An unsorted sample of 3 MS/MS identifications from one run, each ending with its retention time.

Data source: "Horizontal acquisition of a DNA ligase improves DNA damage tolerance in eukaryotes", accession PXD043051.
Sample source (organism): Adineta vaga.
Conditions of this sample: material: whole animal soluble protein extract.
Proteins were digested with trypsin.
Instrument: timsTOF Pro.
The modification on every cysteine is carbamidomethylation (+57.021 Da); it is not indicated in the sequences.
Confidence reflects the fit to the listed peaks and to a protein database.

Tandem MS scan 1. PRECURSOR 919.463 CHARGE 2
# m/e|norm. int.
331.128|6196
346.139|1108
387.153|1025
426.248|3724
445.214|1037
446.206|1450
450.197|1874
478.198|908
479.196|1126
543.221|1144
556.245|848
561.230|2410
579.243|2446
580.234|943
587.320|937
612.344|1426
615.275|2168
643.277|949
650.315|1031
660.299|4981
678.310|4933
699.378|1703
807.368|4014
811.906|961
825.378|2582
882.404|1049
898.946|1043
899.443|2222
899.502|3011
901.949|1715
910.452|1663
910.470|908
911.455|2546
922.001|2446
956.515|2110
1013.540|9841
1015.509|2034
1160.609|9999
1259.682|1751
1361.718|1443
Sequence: SQDFTVFGGSLSSVHAAK
Chance of being right: 0.99
Fragment annotation: b3 331.128; y4 426.248; a4 450.197; b4 478.198; b5-18 561.230; b5 579.243; y6 612.344; a6 650.315; b6-18 660.299; b6 678.310; y7 699.378; b7-18 807.368; y16^2 811.906; b7 825.378; b8 882.404; y9 899.502; parent-18^2 910.452; y10 956.515; y11 1013.540; y12 1160.609; y13 1259.682
RT (min): 53.4

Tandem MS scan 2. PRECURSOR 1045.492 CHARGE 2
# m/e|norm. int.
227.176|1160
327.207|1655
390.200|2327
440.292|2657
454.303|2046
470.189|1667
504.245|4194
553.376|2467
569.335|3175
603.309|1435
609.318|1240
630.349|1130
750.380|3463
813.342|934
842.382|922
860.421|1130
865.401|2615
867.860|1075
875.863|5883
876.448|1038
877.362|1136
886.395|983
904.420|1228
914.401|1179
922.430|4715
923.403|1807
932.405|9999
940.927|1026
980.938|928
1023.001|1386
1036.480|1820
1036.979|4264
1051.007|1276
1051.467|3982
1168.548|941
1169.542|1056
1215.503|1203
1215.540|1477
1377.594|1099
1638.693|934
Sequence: LILNN[Deamidated]GSYYEGDFVNNEK
Chance of being right: 0.95
Fragment annotation: b2 227.176; y3 390.200; b4 454.303; y4 504.245; b5 569.335; y5 603.309; b6-17 609.318; y6 750.380; y7 865.401; y15^2 875.863; b8 876.448; y8-18 904.420; y8 922.430; y16-18^2 923.403; y16^2 932.405; parent-18^2 1036.480; parent-17^2 1036.979; y9 1051.467; b10 1168.548; b10 isotope 1169.542; y11 1377.594
RT (min): 68.2

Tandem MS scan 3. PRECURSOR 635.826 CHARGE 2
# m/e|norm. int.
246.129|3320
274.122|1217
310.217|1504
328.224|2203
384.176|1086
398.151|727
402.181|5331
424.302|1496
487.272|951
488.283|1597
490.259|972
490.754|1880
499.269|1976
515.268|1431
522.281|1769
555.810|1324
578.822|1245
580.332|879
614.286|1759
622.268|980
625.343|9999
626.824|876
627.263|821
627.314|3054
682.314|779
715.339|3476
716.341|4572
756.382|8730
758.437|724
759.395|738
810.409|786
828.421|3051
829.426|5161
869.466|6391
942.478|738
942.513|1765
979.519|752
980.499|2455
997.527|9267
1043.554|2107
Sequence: CIQLMHEIAR
Chance of being right: 0.99
Fragment annotation: a2 246.129; b2 274.122; internal MHE 398.151; b3 402.181; a4 487.272; y4 488.283; y8-18^2 490.259; y8-17^2 490.754; y8^2 499.269; b4 515.268; y9^2 555.810; y5 625.343; parent-18^2 626.824; parent-17^2 627.314; y6 756.382; y7 869.466; y8-18 979.519; y8-17 980.499; y8 997.527
RT (min): 36.2